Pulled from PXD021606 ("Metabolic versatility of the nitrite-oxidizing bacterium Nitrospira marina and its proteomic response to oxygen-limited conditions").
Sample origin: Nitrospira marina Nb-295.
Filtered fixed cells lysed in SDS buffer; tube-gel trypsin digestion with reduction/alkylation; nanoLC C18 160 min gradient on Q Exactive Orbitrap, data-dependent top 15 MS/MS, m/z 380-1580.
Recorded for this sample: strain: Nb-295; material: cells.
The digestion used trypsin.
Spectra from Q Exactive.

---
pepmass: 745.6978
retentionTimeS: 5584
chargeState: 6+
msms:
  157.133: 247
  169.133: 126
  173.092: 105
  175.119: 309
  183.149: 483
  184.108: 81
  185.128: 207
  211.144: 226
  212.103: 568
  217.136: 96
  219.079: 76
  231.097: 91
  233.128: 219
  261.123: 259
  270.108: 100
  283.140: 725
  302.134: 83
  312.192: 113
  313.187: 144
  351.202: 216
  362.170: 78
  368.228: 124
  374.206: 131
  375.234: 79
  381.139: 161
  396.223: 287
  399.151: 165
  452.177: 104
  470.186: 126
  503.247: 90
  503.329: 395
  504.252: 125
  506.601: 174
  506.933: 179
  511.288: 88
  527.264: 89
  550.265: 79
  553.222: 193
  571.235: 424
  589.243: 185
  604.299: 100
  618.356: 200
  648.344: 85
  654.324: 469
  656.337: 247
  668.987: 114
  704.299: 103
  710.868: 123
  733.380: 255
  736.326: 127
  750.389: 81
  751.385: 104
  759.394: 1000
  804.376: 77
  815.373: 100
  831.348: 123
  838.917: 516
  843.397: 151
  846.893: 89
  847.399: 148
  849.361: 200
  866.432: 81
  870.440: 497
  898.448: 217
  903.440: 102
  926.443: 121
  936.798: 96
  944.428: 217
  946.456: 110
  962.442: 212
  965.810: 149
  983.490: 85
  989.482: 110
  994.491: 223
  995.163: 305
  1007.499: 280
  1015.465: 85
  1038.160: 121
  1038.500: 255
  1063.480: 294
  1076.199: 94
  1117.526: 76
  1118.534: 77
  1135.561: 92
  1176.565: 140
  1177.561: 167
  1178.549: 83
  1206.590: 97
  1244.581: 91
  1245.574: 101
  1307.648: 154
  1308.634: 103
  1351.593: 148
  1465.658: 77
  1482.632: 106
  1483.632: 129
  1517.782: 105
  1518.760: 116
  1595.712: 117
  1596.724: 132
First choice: GPEC(cam)TPYLPNAIM(ox)TTNPYVRPDDYGIPITAQHHDDKTVR, 85%
Molecular formula: C195H298N54O63S2
Error: +4.8 ppm
Matched intensity: 38%
Backbone bonds with an ion: 14 of 38
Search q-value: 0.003
Precursor neutral mass: 4468.143 Da
Peptide ends: one end was not made by the enzyme
Residues the ladder does not order: G1-N16, P17-D22, D23-I26, T37-V38
What each peak is: y1 = 175.12, int. PNA = 283.14, int. PIT = 312.19, int. TPY = 362.17, int. PYL = 374.21, y3 = 375.23, int. LPNA = 396.22, y4 = 503.33, y8^2 = 504.25, y13^3 = 506.60, y13^3 iso1 = 506.93, int. PITAQ = 511.29, y5 = 618.36, int. PITAQH = 648.34, y11^2 = 654.32, int. PYLPNA = 656.34, y12^2 = 710.87, y6 = 733.38, y13-18^2 = 750.39, y13^2 = 759.39, y7 = 870.44, y23^3 = 898.45, y17^2 = 983.49, y8-18 = 989.48, y8 = 1007.50, y9-17 = 1118.53, y9 = 1135.56, y10 = 1206.59, y11 = 1307.65, y13 = 1517.78